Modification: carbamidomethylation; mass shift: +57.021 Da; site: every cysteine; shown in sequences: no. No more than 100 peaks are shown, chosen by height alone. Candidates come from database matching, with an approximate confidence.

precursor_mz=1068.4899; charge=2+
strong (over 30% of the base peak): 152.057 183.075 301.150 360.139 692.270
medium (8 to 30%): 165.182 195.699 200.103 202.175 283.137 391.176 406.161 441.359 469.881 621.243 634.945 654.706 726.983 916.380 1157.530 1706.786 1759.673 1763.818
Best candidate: AQTEEFQQQLQIADDEKD
Est. probability: 90%
PTMs: none; Formula: C89H138N24O37; Calculated mass: 2134.9655 Da; Precursor error: -0.1 ppm; Matched intensity: 56%; Bond coverage: 6 of 17; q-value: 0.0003; Protein match: RRM domain-containing protein (rbd-1, Q9XU67); Protein's organism: Caenorhabditis elegans; Neutral mass: 2134.965 Da
Labelled peaks:
y3: 391.176
y5: 621.243
y6: 692.270
y14: 1706.786
b2: 200.103
b3: 301.150
y8-NH3: 916.380
y10-NH3: 1157.530
b2-NH3: 183.075
b3-H2O: 283.137
TEE internal: 360.139
EEF internal: 406.161

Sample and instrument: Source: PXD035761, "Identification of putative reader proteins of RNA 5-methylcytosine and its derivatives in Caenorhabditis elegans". Source species: Caenorhabditis elegans. The sample: material: whole worm lysate, RNA bait pulldown; time: gravid adult; medium: NGM plates with E. coli HB101. Proteolytic enzyme: trypsin. MS instrument: Q Exactive. Charge deconvolution was applied to those fragments whose charge was readable.